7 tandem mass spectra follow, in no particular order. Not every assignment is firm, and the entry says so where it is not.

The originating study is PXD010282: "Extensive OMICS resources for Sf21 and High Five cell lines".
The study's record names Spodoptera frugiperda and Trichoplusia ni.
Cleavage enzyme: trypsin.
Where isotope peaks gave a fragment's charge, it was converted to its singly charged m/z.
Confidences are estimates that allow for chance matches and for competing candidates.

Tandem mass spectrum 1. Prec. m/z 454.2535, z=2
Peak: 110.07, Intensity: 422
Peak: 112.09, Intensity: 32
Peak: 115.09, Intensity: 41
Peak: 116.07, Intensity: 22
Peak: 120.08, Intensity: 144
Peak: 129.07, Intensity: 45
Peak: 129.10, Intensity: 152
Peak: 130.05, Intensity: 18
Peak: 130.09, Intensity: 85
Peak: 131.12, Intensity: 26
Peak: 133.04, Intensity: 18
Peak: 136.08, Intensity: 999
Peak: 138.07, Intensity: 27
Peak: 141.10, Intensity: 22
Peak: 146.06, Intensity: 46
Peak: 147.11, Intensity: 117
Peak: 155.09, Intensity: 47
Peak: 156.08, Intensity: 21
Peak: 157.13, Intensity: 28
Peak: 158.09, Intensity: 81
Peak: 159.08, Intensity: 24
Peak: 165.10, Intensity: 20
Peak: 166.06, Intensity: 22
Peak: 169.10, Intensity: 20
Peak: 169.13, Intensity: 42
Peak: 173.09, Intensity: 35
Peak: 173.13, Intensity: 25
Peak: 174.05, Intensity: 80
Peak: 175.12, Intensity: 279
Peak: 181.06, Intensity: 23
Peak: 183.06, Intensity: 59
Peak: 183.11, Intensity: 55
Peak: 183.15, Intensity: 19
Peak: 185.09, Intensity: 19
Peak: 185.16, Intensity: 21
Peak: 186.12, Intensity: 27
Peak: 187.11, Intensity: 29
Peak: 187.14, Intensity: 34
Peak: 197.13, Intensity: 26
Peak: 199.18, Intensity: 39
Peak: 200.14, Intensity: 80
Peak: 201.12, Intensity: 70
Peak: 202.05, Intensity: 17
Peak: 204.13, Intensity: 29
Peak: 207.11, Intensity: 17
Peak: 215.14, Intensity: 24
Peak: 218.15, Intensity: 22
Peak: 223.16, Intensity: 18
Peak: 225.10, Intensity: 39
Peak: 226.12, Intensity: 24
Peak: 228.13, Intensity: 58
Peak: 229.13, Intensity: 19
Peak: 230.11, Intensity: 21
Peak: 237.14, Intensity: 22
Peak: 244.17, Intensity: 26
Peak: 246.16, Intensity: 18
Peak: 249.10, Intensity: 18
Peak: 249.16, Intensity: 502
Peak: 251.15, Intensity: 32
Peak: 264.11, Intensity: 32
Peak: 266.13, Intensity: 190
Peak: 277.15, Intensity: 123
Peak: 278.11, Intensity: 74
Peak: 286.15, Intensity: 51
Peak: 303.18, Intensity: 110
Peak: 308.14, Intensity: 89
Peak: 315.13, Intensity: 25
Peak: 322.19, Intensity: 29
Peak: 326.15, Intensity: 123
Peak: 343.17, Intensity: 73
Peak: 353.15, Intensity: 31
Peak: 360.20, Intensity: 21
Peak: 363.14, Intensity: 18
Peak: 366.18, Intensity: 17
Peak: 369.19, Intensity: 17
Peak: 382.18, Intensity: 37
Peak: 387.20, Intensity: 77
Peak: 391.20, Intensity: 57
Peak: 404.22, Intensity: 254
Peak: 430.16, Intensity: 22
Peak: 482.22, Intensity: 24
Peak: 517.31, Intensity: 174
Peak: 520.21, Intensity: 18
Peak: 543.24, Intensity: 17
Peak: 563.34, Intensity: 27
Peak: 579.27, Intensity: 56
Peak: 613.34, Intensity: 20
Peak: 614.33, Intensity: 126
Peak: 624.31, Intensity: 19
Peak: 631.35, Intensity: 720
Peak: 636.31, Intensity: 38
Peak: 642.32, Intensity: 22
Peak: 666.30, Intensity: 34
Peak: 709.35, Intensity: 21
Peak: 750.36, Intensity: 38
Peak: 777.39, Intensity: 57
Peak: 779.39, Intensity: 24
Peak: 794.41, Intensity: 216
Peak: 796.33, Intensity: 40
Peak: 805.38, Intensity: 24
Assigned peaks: 112.09 [R-NH3 immonium]; 129.07 [internal GA]; 136.08 [Y immonium]; 158.09 [y1-NH3+]; 159.08 [internal TG]; 175.12 [y1+]; 187.14 [internal LT-CO]; 197.13 [internal LT-H2O]; 200.14 [internal NL-CO]; 215.14 [internal LT]; 228.13 [internal NL]; 230.11 [internal TGA]; 246.16 [y2+]; 249.16 [a2+]; 277.15 [b2+]; 278.11 [internal YN]; 286.15 [y3-NH3+]; 303.18 [y3+]; 387.20 [y4-NH3+]; 391.20 [b3+]; 404.22 [y4+]; 517.31 [y5+]; 613.34 [y6-H2O+]; 614.33 [y6-NH3+]; 631.35 [y6+]; 777.39 [y7-NH3+]; 794.41 [y7+]
Candidate sequences:
1) LYNLTGAR: very high, 99%
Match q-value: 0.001 | Observed mass: 906.492 Da

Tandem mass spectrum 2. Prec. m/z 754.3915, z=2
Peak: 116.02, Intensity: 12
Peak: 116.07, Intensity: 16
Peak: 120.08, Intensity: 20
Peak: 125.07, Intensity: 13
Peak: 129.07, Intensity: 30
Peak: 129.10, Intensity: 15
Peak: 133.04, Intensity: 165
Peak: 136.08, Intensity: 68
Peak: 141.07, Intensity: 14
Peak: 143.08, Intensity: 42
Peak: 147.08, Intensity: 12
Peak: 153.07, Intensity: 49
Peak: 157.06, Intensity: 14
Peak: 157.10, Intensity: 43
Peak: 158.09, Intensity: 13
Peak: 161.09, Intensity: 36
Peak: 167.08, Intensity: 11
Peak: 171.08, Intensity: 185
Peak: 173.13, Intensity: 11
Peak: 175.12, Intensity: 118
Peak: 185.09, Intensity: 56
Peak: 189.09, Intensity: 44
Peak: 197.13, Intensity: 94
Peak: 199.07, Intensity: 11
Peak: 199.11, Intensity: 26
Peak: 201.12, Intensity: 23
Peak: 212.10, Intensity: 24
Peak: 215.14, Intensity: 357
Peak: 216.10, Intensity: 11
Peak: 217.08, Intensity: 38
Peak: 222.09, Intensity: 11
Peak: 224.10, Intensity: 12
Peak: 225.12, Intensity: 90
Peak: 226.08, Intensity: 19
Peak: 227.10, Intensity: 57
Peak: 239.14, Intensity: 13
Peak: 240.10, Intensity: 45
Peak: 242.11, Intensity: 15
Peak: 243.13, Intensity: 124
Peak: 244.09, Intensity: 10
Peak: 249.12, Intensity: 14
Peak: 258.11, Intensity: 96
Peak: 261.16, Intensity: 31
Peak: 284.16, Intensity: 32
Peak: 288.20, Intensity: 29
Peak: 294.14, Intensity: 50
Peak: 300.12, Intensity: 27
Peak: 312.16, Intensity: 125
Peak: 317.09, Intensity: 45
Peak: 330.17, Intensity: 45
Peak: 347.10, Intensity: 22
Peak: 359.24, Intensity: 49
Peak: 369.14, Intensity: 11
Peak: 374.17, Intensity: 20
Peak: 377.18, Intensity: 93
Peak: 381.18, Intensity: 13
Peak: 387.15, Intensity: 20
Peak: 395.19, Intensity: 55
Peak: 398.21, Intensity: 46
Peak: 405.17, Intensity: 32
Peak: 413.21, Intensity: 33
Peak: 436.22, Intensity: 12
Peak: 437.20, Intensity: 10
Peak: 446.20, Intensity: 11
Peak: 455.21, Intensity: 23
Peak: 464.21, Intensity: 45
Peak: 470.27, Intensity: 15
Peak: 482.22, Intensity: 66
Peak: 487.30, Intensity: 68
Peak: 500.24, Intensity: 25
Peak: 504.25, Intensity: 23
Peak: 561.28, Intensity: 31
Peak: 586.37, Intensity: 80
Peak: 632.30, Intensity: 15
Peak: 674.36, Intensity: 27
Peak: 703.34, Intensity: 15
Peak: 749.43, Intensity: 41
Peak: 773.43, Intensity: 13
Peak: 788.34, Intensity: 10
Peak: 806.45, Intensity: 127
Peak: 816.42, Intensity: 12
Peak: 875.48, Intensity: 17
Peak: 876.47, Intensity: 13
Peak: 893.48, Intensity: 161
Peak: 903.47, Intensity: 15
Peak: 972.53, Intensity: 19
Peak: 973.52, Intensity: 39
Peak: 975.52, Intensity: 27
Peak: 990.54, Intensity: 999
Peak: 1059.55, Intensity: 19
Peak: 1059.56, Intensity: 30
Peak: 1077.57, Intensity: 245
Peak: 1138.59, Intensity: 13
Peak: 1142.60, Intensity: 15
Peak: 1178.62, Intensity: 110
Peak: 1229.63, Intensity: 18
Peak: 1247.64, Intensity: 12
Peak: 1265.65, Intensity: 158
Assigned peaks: 136.08 [Y immonium]; 157.10 [internal SP-CO]; 158.09 [y1-NH3+]; 161.09 [internal ST-CO]; 167.08 [internal SP-H2O]; 171.08 [internal ST-H2O]; 173.13 [internal LS-CO]; 175.12 [y1+]; 185.09 [internal SP]; 189.09 [internal ST]; 201.12 [internal LS]; 215.14 [a2+]; 224.10 [internal PSG-H2O]; 225.12 [b2-H2O+]; 242.11 [internal PSG]; 243.13 [b2+]; 288.20 [y2+]; 312.16 [b3-H2O+]; 330.17 [b3+]; 359.24 [y3+]; 405.17 [internal PSGY]; 413.21 [b4-H2O+]; 470.27 [y4-NH3+]; 487.30 [y4+]; 500.24 [b5-H2O+]; 504.25 [internal PSGYV]; 586.37 [y5+]; 632.30 [internal PSGYVQ]; 749.43 [y6+]; 806.45 [y7+]; 875.48 [y8-H2O+]; 893.48 [y8+]; 972.53 [y9-H2O+]; 973.52 [y9-NH3+]; 990.54 [y9+]; 1059.56 [y10-H2O+]; 1077.57 [y10+]; 1178.62 [y11+]; 1247.64 [y12-H2O+]; 1265.65 [y12+]
Candidate sequences:
1) ELSTSPSGYVQALR: very high, 99%
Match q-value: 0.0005 | From protein: eIF-4F 25 kDa subunit (LOC118269524, A0A2H1VPE5) | Taxon: Spodoptera frugiperda | Observed mass: 1506.768 Da

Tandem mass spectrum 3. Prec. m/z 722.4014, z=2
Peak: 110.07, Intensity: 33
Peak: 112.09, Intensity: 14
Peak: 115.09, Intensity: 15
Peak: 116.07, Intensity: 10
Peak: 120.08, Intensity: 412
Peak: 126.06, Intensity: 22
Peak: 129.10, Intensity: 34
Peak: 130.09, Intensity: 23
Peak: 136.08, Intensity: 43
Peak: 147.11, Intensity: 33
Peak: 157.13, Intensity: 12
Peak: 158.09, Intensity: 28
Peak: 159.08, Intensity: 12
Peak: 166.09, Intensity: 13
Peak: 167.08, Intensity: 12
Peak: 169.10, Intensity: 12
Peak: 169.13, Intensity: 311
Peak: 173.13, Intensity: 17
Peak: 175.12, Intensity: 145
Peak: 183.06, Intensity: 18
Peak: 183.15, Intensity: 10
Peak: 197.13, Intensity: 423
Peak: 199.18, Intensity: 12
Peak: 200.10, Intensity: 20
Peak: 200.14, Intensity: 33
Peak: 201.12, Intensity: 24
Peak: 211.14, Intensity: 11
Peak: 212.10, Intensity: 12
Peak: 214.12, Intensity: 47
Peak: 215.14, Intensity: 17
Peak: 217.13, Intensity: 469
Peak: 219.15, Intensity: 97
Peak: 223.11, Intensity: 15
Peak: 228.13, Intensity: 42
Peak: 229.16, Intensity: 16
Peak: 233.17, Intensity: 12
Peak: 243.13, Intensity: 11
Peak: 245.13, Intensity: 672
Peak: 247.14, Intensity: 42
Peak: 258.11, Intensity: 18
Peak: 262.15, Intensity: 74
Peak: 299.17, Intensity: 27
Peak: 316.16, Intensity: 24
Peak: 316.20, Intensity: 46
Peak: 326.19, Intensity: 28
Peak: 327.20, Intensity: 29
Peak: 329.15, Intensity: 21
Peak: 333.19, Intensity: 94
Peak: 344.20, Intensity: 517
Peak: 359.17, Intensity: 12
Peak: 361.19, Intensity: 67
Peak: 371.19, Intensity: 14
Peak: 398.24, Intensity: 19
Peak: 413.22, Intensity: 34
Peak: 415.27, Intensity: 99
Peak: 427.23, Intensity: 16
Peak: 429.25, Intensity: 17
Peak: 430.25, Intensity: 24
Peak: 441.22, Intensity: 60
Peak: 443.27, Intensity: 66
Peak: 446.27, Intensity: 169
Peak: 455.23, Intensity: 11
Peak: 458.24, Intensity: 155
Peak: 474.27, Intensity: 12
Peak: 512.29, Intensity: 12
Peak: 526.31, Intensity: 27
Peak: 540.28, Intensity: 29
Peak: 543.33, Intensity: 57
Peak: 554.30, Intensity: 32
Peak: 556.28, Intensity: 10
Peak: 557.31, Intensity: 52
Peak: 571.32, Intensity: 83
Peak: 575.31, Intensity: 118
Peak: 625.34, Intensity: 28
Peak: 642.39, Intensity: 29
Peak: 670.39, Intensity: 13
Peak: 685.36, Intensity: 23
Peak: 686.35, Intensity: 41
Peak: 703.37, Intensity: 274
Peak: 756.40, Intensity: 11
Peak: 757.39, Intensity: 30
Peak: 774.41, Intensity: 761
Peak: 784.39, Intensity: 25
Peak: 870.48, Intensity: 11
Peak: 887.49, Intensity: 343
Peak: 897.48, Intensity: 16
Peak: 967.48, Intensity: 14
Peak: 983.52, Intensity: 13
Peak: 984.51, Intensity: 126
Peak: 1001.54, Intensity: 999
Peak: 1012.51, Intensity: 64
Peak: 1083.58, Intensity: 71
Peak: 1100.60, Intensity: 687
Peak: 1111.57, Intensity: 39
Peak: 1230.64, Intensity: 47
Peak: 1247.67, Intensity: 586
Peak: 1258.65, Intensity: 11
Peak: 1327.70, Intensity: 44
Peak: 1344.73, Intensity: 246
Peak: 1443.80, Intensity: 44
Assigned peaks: 112.09 [R-NH3 immonium]; 120.08 [F immonium]; 158.09 [y1-NH3+]; 159.08 [internal AS]; 169.13 [a2+]; 175.12 [y1+]; 197.13 [b2+]; 200.10 [internal AQ]; 200.14 [internal NL-CO]; 214.12 [internal VN]; 215.14 [internal EL-CO]; 217.13 [internal PF-CO]; 219.15 [internal FV-CO]; 228.13 [internal NL]; 243.13 [internal EL]; 245.13 [internal PF]; 247.14 [internal FV]; 258.11 [internal QE]; 262.15 [y2+]; 299.17 [internal NLA]; 316.16 [y3-NH3+]; 316.20 [a3+]; 326.19 [b3-H2O+]; 327.20 [internal VNL]; 329.15 [internal AQE]; 333.19 [y3+]; 344.20 [b3+]; 361.19 [internal FVN]; 371.19 [internal QEL]; 398.24 [internal VNLA]; 415.27 [a4+]; 427.23 [internal NLAQ]; 443.27 [b4+]; 446.27 [y4+]; 458.24 [internal PFVN]; 474.27 [internal FVNL]; 540.28 [b5-NH3+]; 557.31 [b5+]; 571.32 [internal PFVNL]; 575.31 [y5+]; 670.39 [b6+]; 685.36 [y6-H2O+]; 686.35 [y6-NH3+]; 703.37 [y6+]; 756.40 [y7-H2O+]; 757.39 [y7-NH3+]; 774.41 [y7+]; 870.48 [y8-NH3+]; 887.49 [y8+]; 983.52 [y9-H2O+]; 984.51 [y9-NH3+]; 1001.54 [y9+]; 1083.58 [y10-NH3+]; 1100.60 [y10+]; 1230.64 [y11-NH3+]; 1247.67 [y11+]; 1327.70 [y12-NH3+]; 1344.73 [y12+]; 1443.80 [prec+]
Candidate sequences:
1) VPFVNLAQELASR: very high, 99%
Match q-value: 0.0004 | Observed mass: 1442.788 Da

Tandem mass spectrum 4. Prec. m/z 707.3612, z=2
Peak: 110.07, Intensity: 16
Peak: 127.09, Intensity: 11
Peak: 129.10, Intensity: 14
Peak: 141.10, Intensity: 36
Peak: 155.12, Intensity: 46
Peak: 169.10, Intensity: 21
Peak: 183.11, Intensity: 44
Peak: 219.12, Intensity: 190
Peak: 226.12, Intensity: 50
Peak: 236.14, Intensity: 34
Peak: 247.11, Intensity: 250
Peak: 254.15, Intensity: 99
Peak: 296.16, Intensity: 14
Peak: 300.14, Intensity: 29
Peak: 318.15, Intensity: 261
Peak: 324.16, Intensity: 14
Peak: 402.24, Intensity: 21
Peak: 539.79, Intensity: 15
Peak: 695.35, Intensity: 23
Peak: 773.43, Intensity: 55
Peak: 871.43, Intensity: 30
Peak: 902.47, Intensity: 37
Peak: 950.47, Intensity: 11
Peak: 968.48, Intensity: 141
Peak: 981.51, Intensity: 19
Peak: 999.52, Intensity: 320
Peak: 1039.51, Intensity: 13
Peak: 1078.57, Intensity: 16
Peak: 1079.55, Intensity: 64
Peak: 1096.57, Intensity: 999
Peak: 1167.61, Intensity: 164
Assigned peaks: 129.10 [y1-H2O+]; 141.10 [internal AP-CO]; 169.10 [internal AP]; 183.11 [b2-CH4SO+]; 219.12 [a2+]; 247.11 [b2+]; 254.15 [b3-CH4SO+]; 300.14 [b3-H2O+]; 318.15 [b3+]; 324.16 [internal PPE]; 402.24 [y4+]; 539.79 [y10-H2O++]; 695.35 [internal PPESQR]; 773.43 [y7+]; 902.47 [y8+]; 981.51 [y9-H2O+]; 999.52 [y9+]; 1078.57 [y10-H2O+]; 1079.55 [y10-NH3+]; 1096.57 [y10+]; 1167.61 [y11+]
Candidate sequences:
1) M[+15.9949]VAPPESQRPASK: very high, 99%
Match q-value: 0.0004 | Observed mass: 1412.708 Da

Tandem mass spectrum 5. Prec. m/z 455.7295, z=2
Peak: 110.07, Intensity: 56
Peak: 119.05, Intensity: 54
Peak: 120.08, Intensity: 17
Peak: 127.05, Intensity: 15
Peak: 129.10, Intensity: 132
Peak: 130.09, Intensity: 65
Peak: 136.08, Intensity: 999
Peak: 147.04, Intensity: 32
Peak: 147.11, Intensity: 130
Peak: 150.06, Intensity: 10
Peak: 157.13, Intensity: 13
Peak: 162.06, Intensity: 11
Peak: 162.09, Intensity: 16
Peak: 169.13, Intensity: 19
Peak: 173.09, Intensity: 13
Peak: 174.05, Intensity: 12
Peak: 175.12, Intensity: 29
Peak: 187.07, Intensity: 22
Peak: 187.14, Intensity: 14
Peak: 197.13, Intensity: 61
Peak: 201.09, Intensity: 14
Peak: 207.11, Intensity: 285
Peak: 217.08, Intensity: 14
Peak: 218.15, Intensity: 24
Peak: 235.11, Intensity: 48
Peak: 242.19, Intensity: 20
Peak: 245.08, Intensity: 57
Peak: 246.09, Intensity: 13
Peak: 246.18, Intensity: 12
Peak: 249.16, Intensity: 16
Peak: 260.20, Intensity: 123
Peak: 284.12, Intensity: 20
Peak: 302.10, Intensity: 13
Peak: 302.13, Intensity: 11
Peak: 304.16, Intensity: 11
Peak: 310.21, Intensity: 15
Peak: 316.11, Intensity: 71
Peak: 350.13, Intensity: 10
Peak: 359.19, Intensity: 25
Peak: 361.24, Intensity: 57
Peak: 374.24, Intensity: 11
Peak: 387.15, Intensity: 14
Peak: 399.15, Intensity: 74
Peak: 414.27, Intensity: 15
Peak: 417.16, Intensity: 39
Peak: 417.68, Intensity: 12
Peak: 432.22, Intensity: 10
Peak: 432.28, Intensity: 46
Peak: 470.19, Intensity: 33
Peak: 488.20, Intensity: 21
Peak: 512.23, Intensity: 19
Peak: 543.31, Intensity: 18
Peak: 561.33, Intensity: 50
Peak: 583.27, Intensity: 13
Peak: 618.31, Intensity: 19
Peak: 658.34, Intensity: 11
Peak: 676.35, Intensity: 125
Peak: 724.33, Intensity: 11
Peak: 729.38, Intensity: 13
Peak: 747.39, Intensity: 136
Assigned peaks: 129.10 [y1-H2O+]; 130.09 [y1-NH3+]; 136.08 [Y immonium]; 147.11 [y1+]; 173.09 [internal AT]; 187.07 [internal AD]; 201.09 [internal EA]; 207.11 [a2+]; 217.08 [internal DE-CO]; 235.11 [b2+]; 242.19 [y2-H2O+]; 245.08 [internal DE]; 260.20 [y2+]; 284.12 [internal EAT-H2O]; 302.13 [internal EAT]; 316.11 [internal ADE]; 350.13 [b3+]; 361.24 [y3+]; 387.15 [internal ADEA]; 414.27 [y4-H2O+]; 417.16 [internal DEAT]; 432.28 [y4+]; 543.31 [y5-H2O+]; 561.33 [y5+]; 658.34 [y6-H2O+]; 676.35 [y6+]; 729.38 [y7-H2O+]; 747.39 [y7+]
Candidate sequences:
1) YADEATLK: very high, 99%
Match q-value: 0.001 | Observed mass: 909.444 Da

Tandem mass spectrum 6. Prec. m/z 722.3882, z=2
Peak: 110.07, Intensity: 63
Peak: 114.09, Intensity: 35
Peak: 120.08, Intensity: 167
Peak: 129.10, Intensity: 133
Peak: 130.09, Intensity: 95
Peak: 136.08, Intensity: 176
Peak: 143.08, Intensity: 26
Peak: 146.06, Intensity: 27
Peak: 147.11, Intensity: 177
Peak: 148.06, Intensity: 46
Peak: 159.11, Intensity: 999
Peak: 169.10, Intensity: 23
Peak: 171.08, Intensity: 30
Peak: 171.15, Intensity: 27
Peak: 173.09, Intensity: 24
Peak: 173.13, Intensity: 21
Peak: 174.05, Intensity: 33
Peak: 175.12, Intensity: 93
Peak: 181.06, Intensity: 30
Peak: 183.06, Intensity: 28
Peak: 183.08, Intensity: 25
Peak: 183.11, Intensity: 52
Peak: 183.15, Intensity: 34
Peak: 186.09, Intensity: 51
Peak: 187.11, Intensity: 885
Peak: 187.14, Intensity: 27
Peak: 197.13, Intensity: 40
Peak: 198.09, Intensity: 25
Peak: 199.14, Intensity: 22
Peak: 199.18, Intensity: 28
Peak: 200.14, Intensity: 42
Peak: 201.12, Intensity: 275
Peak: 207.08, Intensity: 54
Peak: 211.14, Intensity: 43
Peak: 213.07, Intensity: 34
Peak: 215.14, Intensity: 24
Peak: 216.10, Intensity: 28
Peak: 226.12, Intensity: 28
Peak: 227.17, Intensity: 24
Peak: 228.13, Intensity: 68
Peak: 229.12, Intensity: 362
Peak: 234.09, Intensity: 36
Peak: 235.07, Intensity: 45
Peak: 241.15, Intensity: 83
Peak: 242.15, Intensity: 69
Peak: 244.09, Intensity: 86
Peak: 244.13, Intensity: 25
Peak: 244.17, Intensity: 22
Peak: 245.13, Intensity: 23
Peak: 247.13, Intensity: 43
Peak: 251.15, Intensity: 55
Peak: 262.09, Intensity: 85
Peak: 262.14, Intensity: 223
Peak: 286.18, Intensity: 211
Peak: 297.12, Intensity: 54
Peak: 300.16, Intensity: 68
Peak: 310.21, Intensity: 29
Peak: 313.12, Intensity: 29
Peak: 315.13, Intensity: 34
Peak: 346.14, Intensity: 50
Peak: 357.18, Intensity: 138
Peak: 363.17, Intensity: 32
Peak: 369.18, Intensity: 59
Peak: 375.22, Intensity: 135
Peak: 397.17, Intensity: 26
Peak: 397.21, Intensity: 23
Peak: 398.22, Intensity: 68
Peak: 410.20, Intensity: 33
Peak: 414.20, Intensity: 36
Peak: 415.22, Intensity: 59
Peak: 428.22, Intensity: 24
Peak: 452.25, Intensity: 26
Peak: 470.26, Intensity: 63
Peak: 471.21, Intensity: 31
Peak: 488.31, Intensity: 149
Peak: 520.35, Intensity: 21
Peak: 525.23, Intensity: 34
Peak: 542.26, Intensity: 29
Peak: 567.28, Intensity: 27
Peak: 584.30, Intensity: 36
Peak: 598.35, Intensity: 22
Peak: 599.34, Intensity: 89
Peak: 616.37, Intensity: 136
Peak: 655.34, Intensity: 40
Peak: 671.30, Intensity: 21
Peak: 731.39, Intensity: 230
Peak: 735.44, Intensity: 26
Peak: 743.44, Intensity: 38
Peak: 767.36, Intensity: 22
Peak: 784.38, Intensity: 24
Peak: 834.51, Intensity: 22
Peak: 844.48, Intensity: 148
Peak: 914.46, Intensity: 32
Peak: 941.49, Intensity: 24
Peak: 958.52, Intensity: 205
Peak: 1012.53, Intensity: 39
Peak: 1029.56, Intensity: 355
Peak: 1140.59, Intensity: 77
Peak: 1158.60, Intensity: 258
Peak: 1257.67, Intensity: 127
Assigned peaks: 129.10 [y1-H2O+]; 130.09 [y1-NH3+]; 147.11 [y1+]; 159.11 [a2+]; 169.10 [b2-H2O+]; 171.15 [internal VV-CO]; 186.09 [internal AN]; 187.11 [b2+]; 199.14 [internal VV]; 199.18 [internal LL-CO]; 200.14 [internal NL-CO]; 201.12 [internal VE-CO]; 216.10 [internal DQ-CO]; 227.17 [internal LL]; 228.13 [internal NL]; 229.12 [internal VE]; 242.15 [internal QL]; 244.09 [internal DQ]; 244.13 [y2-H2O+]; 262.14 [y2+]; 286.18 [b3+]; 297.12 [internal EAN-H2O]; 300.16 [internal VEA]; 315.13 [internal EAN]; 357.18 [internal LDQ]; 375.22 [y3+]; 397.21 [b4-H2O+]; 414.20 [internal VEAN]; 415.22 [b4+]; 428.22 [internal EANL]; 470.26 [internal LDQL]; 488.31 [y4+]; 598.35 [y5-H2O+]; 599.34 [y5-NH3+]; 616.37 [y5+]; 731.39 [y6+]; 844.48 [y7+]; 941.49 [y8-NH3+]; 958.52 [y8+]; 1012.53 [y9-NH3+]; 1029.56 [y9+]; 1140.59 [y10-H2O+]; 1158.60 [y10+]; 1257.67 [y11+]
Candidate sequences:
1) SVVEANLDQLLDK: very high, 99%
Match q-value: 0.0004 | Observed mass: 1442.762 Da

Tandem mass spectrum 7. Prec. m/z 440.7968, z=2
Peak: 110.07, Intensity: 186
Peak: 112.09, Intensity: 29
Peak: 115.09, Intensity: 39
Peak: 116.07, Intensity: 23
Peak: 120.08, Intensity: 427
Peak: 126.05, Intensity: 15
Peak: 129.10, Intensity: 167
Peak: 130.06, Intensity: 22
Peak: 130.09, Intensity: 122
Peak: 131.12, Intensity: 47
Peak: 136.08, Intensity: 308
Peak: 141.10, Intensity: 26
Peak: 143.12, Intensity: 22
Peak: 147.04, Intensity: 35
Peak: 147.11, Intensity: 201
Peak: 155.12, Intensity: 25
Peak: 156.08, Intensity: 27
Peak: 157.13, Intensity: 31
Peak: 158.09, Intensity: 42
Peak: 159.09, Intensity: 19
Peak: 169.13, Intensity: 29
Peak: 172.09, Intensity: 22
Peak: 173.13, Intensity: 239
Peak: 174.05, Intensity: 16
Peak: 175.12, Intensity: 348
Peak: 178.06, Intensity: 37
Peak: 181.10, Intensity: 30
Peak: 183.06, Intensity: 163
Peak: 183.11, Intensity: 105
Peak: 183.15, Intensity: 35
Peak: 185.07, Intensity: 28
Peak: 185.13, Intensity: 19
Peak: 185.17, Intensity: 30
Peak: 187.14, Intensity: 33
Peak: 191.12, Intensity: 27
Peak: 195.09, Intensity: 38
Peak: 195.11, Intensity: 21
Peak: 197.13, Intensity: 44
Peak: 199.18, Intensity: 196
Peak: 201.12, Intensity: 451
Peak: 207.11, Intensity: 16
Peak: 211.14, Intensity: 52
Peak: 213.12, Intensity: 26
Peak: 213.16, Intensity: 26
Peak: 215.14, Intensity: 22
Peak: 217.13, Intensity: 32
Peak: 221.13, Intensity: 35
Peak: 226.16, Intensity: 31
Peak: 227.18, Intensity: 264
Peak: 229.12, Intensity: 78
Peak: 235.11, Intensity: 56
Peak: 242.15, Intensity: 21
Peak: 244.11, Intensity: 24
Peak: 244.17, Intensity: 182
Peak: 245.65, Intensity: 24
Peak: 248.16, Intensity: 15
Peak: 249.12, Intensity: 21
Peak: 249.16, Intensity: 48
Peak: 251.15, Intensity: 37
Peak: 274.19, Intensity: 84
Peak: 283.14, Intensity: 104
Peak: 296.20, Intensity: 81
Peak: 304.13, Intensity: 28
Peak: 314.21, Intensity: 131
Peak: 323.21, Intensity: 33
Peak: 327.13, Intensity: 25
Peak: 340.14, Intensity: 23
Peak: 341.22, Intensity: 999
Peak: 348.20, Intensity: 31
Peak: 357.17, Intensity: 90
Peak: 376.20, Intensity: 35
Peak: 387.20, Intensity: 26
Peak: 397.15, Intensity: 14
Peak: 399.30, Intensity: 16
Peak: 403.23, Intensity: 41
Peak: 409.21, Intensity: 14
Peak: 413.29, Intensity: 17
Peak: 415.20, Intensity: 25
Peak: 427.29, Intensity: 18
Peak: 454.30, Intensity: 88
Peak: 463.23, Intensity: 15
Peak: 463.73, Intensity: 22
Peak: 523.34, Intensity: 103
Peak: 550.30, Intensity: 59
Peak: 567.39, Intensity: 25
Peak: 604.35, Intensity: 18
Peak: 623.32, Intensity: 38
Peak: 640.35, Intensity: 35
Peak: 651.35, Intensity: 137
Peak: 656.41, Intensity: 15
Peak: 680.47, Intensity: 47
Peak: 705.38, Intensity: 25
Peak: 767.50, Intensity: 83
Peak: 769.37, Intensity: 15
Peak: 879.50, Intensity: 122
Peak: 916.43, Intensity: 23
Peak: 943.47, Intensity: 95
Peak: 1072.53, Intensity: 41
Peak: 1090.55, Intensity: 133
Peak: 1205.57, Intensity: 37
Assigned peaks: -
Candidate sequences: unknown
Observed mass: 879.579 Da